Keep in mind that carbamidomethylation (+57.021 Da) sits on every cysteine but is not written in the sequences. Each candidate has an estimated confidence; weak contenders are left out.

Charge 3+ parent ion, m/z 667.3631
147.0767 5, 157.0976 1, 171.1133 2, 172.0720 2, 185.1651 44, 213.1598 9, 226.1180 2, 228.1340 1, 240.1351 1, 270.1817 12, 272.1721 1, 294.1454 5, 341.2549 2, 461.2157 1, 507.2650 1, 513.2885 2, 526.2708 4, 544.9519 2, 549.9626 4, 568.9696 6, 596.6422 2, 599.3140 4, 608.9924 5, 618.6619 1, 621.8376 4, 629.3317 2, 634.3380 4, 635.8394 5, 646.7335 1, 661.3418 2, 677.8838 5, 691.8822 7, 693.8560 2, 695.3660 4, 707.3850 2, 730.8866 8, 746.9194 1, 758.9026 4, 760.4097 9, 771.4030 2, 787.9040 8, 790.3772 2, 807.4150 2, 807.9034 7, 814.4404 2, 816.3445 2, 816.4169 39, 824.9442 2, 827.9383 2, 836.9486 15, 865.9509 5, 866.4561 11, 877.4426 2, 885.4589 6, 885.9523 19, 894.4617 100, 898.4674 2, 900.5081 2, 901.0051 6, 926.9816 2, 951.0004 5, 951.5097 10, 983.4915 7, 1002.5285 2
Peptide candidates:
* VIGVGNAFNKPQSRRELD - good
Modified residues: none
Formula: C86H142N28O27
Error: +3.8 ppm
Backbone bonds with an ion: 8 of 17
Neutral mass: 1999.067 Da
Order not shown by the fragments: N9-D18
Fragment annotation: 157.0976 is GV internal | 171.1133 is IG internal | 172.0720 is GN internal | 185.1651 is a2 | 213.1598 is b2 | 226.1180 is PQ internal | 270.1817 is b3 | 596.6422 is y16+++ | 621.8376 is y10++ | 634.3380 is y17+++ | 695.3660 is y11++ | 730.8866 is y12++ | 787.9040 is y13++ | 807.4150 is y14-H2O++ | 807.9034 is y14-NH3++ | 816.4169 is y14++ | 865.9509 is y15++ | 866.4561 is y15++ isotope | 885.4589 is y7-H2O | 885.9523 is y16-NH3++ | 894.4617 is y16++ | 951.0004 is y17++ | 951.5097 is y17++ isotope | 983.4915 is y8-NH3

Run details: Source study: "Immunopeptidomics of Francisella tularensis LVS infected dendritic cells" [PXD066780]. The experiment did not involve protease digestion of the sample. Recorded on Q Exactive.